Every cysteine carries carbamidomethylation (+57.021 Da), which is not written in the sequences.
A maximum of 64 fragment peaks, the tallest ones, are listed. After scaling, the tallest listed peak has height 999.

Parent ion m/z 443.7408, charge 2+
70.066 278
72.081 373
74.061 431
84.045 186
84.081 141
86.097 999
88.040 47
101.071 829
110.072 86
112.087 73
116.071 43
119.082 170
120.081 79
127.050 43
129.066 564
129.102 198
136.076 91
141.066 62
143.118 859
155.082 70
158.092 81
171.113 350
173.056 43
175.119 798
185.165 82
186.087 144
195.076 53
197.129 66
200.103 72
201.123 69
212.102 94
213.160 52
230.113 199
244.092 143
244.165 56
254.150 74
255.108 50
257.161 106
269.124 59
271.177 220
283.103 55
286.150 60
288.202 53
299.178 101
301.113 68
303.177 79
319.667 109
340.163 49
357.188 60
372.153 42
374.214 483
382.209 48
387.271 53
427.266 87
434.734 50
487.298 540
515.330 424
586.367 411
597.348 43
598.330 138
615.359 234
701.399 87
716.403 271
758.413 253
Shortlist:
#1 GAGDAAGVLR, 0.99
Modified residues: none
Molecular formula: C36H63N13O13
Monoisotopic mass: 885.4668 Da
Matched intensity: 50%
Observed mass: 885.467 Da
Order not fixed by the main ion series: G1-A2, A6-G7
Peak labels: imm. V 72.081 | imm. L/I 86.097 | imm. D 88.040 | a2 101.071 | imm. R-NH3 112.087 | b2 129.066 | a3 158.092 | internal-GD 173.056 | y1 175.119 | internal-VL-CO 185.165 | b3 186.087 | internal-AAG 200.103 | internal-VL 213.160 | internal-AGD 244.092 | y2-NH3 271.177 | b4-H2O 283.103 | y2 288.202 | b4 301.113 | b5 372.153 | y3 387.271 | y4-NH3 427.266 | parent-H2O²⁺ 434.734 | y5 515.330 | y6 586.367 | y7 701.399 | y8 758.413

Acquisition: Protease used: trypsin. The spectra come from Q Exactive, and fragmentation was by HCD.